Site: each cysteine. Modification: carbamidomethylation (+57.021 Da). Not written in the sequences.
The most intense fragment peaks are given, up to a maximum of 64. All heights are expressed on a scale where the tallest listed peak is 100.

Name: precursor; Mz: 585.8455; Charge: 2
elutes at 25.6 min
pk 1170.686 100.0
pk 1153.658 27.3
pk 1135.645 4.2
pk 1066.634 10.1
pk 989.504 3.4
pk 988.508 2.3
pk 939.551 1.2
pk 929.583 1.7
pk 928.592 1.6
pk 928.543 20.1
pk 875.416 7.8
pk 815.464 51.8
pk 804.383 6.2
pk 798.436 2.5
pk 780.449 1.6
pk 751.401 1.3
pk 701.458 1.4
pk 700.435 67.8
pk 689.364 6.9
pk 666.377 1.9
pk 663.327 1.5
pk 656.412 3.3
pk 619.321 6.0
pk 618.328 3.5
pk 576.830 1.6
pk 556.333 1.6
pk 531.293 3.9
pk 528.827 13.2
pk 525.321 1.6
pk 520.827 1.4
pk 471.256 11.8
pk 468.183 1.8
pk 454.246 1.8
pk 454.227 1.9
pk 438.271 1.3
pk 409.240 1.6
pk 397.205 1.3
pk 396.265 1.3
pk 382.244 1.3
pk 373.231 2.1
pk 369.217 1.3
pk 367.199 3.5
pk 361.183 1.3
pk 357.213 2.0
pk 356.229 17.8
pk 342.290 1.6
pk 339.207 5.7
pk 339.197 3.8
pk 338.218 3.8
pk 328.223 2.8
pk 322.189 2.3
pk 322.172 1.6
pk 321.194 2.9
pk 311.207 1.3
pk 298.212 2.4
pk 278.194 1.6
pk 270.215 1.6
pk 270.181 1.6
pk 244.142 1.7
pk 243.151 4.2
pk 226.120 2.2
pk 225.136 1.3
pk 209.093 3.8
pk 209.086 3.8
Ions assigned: y6 = 700.435, y7 +D = 815.464, y8 +I = 928.543, y9++ +K = 528.827, b3 +NKI = 356.229, b4 +D = 471.256, y7-NH3 = 798.436, b2-H2O = 225.136, b2-NH3 = 226.120, b3-H2O = 338.218, b3-NH3 = 339.207, b4-NH3 = 454.227, precursor = 1170.686, int LTL = 328.223, int KID = 357.213
Proposed peptide: NKIDPTLTLR
Confidence: 90%
Modified residues: none | Formula: C51H91N15O16 | Monoisotopic mass: 1169.6768 Da | Matched intensity: 66% | Bonds covered: 4 of 9 | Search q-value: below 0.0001 | Species: Brucella abortus
Another precursor seems to contribute: ALLADASAGVER (2+, m/z 586.82): b3 = 298.212, y5 = 531.293, y8 = 804.383, y9 = 875.416, y10 = 988.508

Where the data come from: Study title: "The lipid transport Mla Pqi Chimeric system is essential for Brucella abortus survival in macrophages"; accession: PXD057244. Sample origin: Brucella abortus. Cells lysed with DDM buffer and sonicated; avidin blocking; MpcA-StrepTag affinity purification on MagStrep XT beads; FASP tryptic digestion; LC-MS/MS on a timsTOF Pro. The sample: material: cell lysate; extract: Strep-tag affinity pull-down of MpcA (MagStrep XT beads). Digestion protease: trypsin. The instrument used was timsTOF Pro.